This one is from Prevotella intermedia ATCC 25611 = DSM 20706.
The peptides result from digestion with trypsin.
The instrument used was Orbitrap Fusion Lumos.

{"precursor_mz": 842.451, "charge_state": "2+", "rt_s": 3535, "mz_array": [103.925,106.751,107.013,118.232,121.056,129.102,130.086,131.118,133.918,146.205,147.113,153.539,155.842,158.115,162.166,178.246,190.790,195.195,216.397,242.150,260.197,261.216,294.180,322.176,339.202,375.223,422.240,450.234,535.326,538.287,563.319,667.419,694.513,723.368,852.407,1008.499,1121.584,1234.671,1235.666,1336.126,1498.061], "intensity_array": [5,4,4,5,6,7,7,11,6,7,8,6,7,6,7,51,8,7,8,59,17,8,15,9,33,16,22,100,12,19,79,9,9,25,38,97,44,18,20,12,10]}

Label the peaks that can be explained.
450.234 b4+
1008.499 y9+
563.319 b5+
242.150 int(LQ)
1121.584 y10+
852.407 y7+
339.202 int(PLQ)
723.368 y6+
422.240 a4+
1235.666 y11+ iso1
538.287 y4+
1234.671 y11+
260.197 y2+
375.223 y3+
294.180 a3+
535.326 a5+
322.176 b3+
147.113 y1+
130.086 y1-NH3+
129.102 y1-H2O+

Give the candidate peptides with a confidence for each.
[-17.0265]-QPLQLLGVEGQYDIK
P(correct): 99%
Next best: none

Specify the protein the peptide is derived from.
Small ribosomal subunit protein uS9 (rpsI, A0A1P8JMN2), residues 48 to 62.

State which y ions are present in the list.
y1, y2, y3, y4, y6, y7, y9, y10 and y11.

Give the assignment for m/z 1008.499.
The peak at m/z 1008.499 is y9+: the last 9 residues (GVEGQYDIK), charge 1+.

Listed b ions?
b3, b4 and b5.